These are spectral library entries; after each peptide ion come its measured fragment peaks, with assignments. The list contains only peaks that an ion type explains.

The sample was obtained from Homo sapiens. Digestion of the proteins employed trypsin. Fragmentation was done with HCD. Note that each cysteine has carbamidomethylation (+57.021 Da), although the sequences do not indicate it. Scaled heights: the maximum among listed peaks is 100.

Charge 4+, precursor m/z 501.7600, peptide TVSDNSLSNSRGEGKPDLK
• 129.102 — 14.9 y1-18
• 130.086 — 4.4 y1-17
• 147.113 — 4.8 y1
• 173.128 — 100.0 a2
• 175.071 — 7.5 int. SD-28
• 201.123 — 13.3 b2
• 202.081 — 2.1 int. NS
• 203.067 — 7.1 int. SD
• 242.186 — 1.6 y2-18
• 260.196 — 20.6 y2
• 317.108 — 1.8 int. SDN
• 404.139 — 3.5 int. SDNS
• 534.612 — 1.5 y15^3
• 586.246 — 1.5 b6-18
• 591.814 — 1.6 y11-18^2
• 600.817 — 5.4 y11^2
• 601.965 — 3.7 y17^3
• 602.295 — 4.7 y17^3 13C
• 635.327 — 4.7 y12-18^2
• 644.335 — 45.9 y12^2
• 700.877 — 19.2 y13^2
• 735.391 — 1.5 y14-18^2
• 744.395 — 16.1 y14^2
• 792.402 — 1.5 y15-18^2
• 792.899 — 5.3 y15-17^2
• 801.419 — 11.4 y15^2
• 858.925 — 1.8 y16^2
Confidence: fairly high

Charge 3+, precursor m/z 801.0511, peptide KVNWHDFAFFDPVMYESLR
• 110.072 — 4.6 immonium H
• 120.081 — 39.7 immonium F
• 136.076 — 13.1 immonium Y
• 159.091 — 4.0 immonium W
• 169.133 — 25.7 int. PV-28
• 175.119 — 12.6 y1
• 197.128 — 18.3 int. PV
• 235.106 — 2.8 int. DF-28
• 253.092 — 9.4 int. HD
• 263.102 — 5.6 int. DF
• 293.113 — 3.0 int. YE
• 334.136 — 3.6 int. DFA
• 375.233 — 15.2 y3
• 382.178 — 10.2 b6-17^2
• 390.694 — 4.5 b6^2
• 464.228 — 4.0 b7^2
• 464.727 — 4.6 b7^2 13C
• 491.227 — 2.9 b8-17^2
• 497.751 — 3.3 y8^2
• 498.256 — 3.6 y8^2 13C
• 499.744 — 9.5 b8^2
• 504.277 — 6.1 y4
• 573.276 — 4.9 b9^2
• 667.339 — 41.8 y5
• 704.322 — 3.2 b11^2
• 780.373 — 11.5 b6
• 798.379 — 84.2 y6
• 897.448 — 20.0 y7
• 927.464 — 13.4 b7
• 994.500 — 100.0 y8
• 998.487 — 12.4 b8
• 1109.526 — 14.5 y9
• 1145.544 — 10.8 b9
• 1256.585 — 3.9 y10
• 1257.595 — 4.3 y10 13C
Confidence: high